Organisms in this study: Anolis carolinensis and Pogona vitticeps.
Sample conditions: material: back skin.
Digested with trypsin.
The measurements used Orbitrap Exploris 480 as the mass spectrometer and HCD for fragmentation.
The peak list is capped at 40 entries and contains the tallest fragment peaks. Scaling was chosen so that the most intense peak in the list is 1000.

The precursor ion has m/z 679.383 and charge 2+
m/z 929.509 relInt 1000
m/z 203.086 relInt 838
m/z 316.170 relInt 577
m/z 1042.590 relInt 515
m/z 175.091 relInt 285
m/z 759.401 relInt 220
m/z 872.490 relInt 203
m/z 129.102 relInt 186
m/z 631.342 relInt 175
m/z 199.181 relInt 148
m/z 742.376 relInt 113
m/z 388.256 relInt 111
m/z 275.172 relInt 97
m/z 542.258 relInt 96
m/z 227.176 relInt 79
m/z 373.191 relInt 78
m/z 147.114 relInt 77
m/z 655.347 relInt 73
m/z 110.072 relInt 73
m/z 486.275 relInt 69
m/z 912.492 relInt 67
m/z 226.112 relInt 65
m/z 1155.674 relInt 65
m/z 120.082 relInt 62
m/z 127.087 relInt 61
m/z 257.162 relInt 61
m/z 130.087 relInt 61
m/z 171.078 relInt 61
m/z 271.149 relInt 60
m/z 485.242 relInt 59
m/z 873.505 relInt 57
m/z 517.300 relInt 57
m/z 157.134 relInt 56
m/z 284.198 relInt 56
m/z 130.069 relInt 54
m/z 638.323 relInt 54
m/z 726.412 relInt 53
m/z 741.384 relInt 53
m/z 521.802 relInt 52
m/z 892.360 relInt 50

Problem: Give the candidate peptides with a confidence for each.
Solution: MAILGIQNEIQK
Assignment confidence: 99%

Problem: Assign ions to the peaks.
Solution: 129.102 y1-H2O | 130.087 y1-NH3 | 147.114 y1 | 175.091 a2 | 199.181 IL-CO internal | 203.086 b2 | 227.176 IL internal | 257.162 y2-H2O | 275.172 y2 | 284.198 ILG internal | 316.170 b3 | 388.256 y3 | 486.275 b5 | 517.300 y4 | 521.802 y9^2 | 631.342 y5 | 741.384 y6-H2O | 742.376 y6-NH3 | 759.401 y6 | 872.490 y7 | 912.492 y8-NH3 | 929.509 y8 | 1042.590 y9 | 1155.674 y10

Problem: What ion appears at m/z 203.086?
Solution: Identity of m/z 203.086: b2 - the first 2 residues (MA), charge 1+.

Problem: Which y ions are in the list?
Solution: y1, y2, y3, y4, y5, y6, y7, y8, y9 and y10.

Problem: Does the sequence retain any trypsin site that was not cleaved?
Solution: No missed sites.